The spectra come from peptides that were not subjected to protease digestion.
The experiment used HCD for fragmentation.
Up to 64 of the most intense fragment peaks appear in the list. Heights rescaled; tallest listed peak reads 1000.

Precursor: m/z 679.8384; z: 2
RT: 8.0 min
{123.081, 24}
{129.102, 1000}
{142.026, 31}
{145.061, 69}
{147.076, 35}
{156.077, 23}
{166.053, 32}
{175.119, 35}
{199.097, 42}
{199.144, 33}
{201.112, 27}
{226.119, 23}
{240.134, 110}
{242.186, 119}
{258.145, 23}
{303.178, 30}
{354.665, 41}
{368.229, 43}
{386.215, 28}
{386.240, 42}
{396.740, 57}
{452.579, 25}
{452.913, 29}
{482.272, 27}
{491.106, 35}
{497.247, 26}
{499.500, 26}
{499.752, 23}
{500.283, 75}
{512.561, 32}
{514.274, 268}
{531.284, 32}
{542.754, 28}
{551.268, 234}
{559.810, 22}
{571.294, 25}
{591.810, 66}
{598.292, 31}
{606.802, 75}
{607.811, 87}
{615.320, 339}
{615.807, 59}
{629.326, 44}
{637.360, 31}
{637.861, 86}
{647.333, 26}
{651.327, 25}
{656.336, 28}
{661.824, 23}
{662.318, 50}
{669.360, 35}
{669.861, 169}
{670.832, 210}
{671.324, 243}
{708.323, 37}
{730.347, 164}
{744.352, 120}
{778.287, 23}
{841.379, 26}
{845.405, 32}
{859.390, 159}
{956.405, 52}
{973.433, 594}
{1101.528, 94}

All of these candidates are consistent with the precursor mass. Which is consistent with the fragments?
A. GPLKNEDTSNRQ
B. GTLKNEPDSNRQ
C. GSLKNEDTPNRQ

C fits best. Matched b and y ions: 4 for A, 4 for B and 19 for C.

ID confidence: near certain
Fragment matches:
ion	m/z
y8	973.433
y5	615.320
y4	514.274
parent-17(2+)	671.324
y9(2+)	551.268
parent-18(2+)	670.832
y6	730.347
y7	859.390
b7	744.352
int LK	242.186
b3-18	240.134
y9	1101.528
y10(2+)	607.811
b11(2+)	606.802
b5	500.283
b2	145.061
y8-17	956.405
b6	629.326
b4-18	368.229
b4	386.240
y1	147.076
b8	845.405
y5-17	598.292
y2	303.178
y9-17(2+)	542.754
b5-18	482.272
y7-18	841.379
y4-17	497.247
y11(2+)	651.327
b3	258.145